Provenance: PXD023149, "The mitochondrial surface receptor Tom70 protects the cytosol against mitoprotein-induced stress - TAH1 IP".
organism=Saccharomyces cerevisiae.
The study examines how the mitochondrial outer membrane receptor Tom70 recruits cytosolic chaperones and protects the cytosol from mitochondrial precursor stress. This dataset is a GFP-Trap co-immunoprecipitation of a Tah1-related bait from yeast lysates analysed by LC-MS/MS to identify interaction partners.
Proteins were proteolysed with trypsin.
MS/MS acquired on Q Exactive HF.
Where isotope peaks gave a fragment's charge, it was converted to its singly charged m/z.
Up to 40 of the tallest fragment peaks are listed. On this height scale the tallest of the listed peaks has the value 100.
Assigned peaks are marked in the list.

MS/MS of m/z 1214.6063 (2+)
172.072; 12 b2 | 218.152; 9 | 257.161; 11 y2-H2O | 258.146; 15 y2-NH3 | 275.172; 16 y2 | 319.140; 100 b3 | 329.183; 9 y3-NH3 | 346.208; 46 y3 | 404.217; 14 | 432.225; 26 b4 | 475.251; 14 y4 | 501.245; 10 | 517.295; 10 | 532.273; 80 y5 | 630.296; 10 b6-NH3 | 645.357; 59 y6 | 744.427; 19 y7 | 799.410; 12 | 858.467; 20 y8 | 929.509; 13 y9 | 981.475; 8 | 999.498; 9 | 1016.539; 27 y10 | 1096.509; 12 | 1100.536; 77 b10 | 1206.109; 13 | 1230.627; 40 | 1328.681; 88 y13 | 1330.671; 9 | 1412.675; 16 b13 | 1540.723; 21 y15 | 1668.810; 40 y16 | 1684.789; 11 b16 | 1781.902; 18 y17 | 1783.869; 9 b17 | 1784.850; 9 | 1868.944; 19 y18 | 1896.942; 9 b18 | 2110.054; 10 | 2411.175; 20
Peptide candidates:
- NGFIQSLKD[Dehydrated]DPSQSANVLGEAQK 0.45
- NGFIQSLKDD[Dehydrated]PSQSANVLGEAQK 0.45
Same sequence; the site is what is uncertain.
From protein: Immunoglobulin G-binding protein A (spa, P38507)
Species: Staphylococcus aureus
Observed mass: 2427.198 Da